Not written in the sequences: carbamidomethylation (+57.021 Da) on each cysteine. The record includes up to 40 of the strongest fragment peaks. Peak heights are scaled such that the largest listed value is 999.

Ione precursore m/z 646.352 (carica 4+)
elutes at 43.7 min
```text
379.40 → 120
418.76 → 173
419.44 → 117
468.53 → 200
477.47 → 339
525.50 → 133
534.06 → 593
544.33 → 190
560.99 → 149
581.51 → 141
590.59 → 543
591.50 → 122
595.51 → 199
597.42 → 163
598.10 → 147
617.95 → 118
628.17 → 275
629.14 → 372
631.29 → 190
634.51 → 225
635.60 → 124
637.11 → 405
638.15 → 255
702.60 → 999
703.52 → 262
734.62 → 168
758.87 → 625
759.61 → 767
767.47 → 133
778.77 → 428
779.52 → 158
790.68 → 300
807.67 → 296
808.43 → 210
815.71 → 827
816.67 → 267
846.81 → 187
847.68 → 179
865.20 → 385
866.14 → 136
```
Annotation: {"477.47": "b10^2", "534.06": "b11^2", "581.51": "b12-H2O^2", "590.59": "b12^2", "595.51": "y11^2", "634.51": "y18^3", "702.60": "y13^2", "758.87": "y14^2", "815.71": "y15^2", "846.81": "b17^2", "865.20": "y16^2"}
Leading candidate: RLVGQGATAVLLDVPNSEGETEAKK [90%]
Mods: none
Molecular formula: C110H188N32O39
Intensity explained: 44%
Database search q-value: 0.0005
From protein: 3-hydroxyacyl-CoA dehydrogenase type-2 (Hsd17b10, O70351)
Position in protein: 29-53
Organism: Rattus norvegicus
Precursor neutral mass: 2581.379 Da
Order not shown by the fragments: R1-A7, T8-A9, D13-V14, P15-S17, E18-K25

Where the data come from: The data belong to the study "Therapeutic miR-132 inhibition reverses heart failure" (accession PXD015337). Sample species: Rattus norvegicus. Sample conditions: material: neonatal rat cardiomyocytes, membrane protein fraction. The protein sample was treated with trypsin for digestion. The spectra were recorded on Orbitrap Fusion Lumos. Expect fragment mass errors of up to 0.5 m/z.